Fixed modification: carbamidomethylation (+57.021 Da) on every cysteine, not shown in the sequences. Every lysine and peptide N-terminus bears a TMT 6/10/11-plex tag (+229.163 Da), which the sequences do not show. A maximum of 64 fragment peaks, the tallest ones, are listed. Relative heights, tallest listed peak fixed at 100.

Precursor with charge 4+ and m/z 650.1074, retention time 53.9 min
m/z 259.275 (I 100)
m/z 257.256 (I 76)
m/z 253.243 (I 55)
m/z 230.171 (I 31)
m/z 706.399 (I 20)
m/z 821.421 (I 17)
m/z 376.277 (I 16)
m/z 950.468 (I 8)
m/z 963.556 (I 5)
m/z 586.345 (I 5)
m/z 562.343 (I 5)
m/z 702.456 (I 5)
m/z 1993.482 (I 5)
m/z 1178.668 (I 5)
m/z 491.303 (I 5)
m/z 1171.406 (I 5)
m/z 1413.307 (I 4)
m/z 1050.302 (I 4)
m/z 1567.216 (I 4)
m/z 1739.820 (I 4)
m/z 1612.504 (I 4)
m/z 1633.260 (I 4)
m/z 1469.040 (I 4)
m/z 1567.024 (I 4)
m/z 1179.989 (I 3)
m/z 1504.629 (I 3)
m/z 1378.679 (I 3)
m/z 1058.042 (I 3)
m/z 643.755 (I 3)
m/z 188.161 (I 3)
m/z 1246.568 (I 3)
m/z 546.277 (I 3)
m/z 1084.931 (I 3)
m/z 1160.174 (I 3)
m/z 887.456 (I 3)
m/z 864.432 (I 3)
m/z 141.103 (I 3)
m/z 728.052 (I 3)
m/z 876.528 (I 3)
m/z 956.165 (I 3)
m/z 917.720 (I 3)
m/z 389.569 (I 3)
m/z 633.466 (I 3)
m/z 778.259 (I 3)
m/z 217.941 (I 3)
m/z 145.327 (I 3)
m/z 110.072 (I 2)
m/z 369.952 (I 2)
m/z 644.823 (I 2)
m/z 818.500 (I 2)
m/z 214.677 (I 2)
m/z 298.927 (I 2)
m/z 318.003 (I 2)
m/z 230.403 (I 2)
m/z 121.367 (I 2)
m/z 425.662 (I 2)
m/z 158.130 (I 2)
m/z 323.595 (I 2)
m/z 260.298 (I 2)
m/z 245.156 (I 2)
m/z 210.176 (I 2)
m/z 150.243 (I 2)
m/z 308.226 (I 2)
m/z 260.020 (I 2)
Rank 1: KDSSSPTKEEDGSADK 99%
Mods: only the fixed ones; Formula: C98[13C]16H189N23[15N]4O40; Calculated monoisotopic mass: 2596.4003 Da; Mass error: +0.1 ppm; Share of listed intensity explained: 23%; Cleavages seen: 9 of 15; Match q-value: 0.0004; From protein: Uncharacterized protein (MGAL_10B093023, A0A8B6CTR6); Protein positions: 88-103; Taxon: Mytilus galloprovincialis; Residues whose order the peaks leave open: K1-D2, P6-E9, G12-S13
Fragment ions:
m/z 259.275 (I 100) <?>
m/z 257.256 (I 76) <?>
m/z 253.243 (I 55) <?>
m/z 230.171 (I 31) <tag ion>
m/z 706.399 (I 20) <y5+>
m/z 821.421 (I 17) <y6+>
m/z 376.277 (I 16) <y1+>
m/z 950.468 (I 8) <y7+>
m/z 963.556 (I 5) <b5+>
m/z 586.345 (I 5) <?>
m/z 562.343 (I 5) <y3+>
m/z 702.456 (I 5) <b2+>
m/z 1993.482 (I 5) <?>
m/z 1178.668 (I 5) <?>
m/z 491.303 (I 5) <y2+>
m/z 1171.406 (I 5) <?>
m/z 1413.307 (I 4) <?>
m/z 1050.302 (I 4) <?>
m/z 1567.216 (I 4) <?>
m/z 1739.820 (I 4) <?>
m/z 1612.504 (I 4) <?>
m/z 1633.260 (I 4) <?>
m/z 1469.040 (I 4) <?>
m/z 1567.024 (I 4) <?>
m/z 1179.989 (I 3) <?>
m/z 1504.629 (I 3) <?>
m/z 1378.679 (I 3) <?>
m/z 1058.042 (I 3) <?>
m/z 643.755 (I 3) <?>
m/z 188.161 (I 3) <?>
m/z 1246.568 (I 3) <?>
m/z 546.277 (I 3) <?>
m/z 1084.931 (I 3) <?>
m/z 1160.174 (I 3) <?>
m/z 887.456 (I 3) <?>
m/z 864.432 (I 3) <?>
m/z 141.103 (I 3) <?>
m/z 728.052 (I 3) <?>
m/z 876.528 (I 3) <b4+>
m/z 956.165 (I 3) <?>
m/z 917.720 (I 3) <?>
m/z 389.569 (I 3) <?>
m/z 633.466 (I 3) <?>
m/z 778.259 (I 3) <?>
m/z 217.941 (I 3) <?>
m/z 145.327 (I 3) <?>
m/z 110.072 (I 2) <?>
m/z 369.952 (I 2) <?>
m/z 644.823 (I 2) <?>
m/z 818.500 (I 2) <?>
m/z 214.677 (I 2) <?>
m/z 298.927 (I 2) <?>
m/z 318.003 (I 2) <?>
m/z 230.403 (I 2) <?>
m/z 121.367 (I 2) <?>
m/z 425.662 (I 2) <?>
m/z 158.130 (I 2) <?>
m/z 323.595 (I 2) <?>
m/z 260.298 (I 2) <?>
m/z 245.156 (I 2) <?>
m/z 210.176 (I 2) <?>
m/z 150.243 (I 2) <?>
m/z 308.226 (I 2) <?>
m/z 260.020 (I 2) <?>

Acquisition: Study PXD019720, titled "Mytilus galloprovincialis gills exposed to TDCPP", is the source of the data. The sample derives from Mytilus galloprovincialis. The sample was digested using trypsin. For these measurements the instrument was LTQ Orbitrap Elite.